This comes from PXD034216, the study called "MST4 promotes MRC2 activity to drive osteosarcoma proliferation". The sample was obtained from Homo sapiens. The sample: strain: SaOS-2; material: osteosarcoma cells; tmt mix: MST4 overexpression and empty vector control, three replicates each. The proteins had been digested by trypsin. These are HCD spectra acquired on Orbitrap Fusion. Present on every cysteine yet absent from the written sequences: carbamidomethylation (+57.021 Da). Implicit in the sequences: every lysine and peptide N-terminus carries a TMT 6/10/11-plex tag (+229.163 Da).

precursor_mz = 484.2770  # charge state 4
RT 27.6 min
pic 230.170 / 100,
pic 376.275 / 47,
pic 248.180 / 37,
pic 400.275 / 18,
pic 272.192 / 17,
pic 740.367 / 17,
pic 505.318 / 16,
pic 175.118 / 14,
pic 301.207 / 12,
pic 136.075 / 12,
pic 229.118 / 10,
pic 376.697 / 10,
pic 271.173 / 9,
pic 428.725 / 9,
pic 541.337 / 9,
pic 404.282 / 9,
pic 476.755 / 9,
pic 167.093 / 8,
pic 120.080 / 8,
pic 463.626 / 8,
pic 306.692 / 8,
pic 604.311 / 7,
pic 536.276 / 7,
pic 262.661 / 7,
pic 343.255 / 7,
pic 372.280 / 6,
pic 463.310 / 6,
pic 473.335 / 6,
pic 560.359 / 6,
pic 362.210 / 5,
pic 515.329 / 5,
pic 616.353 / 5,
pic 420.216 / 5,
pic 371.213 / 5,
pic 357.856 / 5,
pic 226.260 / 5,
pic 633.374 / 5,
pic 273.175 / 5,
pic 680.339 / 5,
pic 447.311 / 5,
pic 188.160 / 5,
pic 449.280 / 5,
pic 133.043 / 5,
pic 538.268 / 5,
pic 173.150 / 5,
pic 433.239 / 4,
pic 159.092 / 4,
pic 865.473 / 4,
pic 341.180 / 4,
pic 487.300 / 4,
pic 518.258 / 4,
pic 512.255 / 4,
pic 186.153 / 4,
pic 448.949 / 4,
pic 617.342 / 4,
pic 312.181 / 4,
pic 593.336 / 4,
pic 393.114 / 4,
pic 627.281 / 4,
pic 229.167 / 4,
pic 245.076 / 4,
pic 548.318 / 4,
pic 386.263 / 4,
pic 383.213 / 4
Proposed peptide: GEAHGALHSVIQEK (fairly high)
Theoretical neutral mass: 1933.0787 Da; Mass error: +0.1 ppm; Explained intensity: 34%; Measured neutral mass: 1933.079 Da; Stretches of unproven order: G1-G5, H8-I11
Fragment assignments:
  230.17 intact tag
  341.18 b5²⁺
  376.28 y1
  376.70 b6²⁺
  433.24 b7²⁺
  505.32 y2
  536.28 b9-H2O²⁺
  616.35 y3-NH3
  633.37 y3
  865.47 b7